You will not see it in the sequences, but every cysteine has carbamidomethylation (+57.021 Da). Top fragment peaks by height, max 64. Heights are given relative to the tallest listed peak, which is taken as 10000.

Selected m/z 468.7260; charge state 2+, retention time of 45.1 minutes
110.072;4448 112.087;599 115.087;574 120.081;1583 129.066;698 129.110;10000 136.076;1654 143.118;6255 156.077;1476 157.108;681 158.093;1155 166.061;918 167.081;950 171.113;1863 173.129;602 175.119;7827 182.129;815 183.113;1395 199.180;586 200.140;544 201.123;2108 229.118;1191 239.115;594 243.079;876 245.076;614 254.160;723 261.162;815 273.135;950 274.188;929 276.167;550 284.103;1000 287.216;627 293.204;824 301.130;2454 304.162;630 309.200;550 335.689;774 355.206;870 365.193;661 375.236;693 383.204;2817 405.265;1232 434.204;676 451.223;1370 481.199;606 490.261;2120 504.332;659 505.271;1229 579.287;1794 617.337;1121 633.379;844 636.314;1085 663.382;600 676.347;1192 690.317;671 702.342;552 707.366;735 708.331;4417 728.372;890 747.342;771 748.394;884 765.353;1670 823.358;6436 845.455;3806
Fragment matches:
175.119  y1 +R
304.162  y2 +E
579.287  y4 +QF
708.331  y5 +E
823.358  y6 +D
229.118  b2 +ID
157.108  y1-H2O
158.093  y1-NH3
434.204  y3-NH3
690.317  y5-H2O
201.123  a2
112.087  Imm-R-NH3
120.081  Imm-F
Possible peptides: {"IDEQFER": 0.98}
Chemical formula: C40H61N11O15
Mass error: +2.8 ppm
Intensity explained: 29%
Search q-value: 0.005
Measured neutral mass: 935.437 Da
Residues whose order the peaks leave open: Q4-F5

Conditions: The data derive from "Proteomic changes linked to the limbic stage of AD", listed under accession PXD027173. The specimen is from Homo sapiens. The sample: material: brain tissue, entorhinal cortex; clinical group: Alzheimer's disease (Braak stage III-IV); extract: NAS-d3 chemical acetylation, unenriched peptides (global proteome and acetylome). Protease: trypsin. Mass spectrometer Q Exactive HF, fragmentation HCD.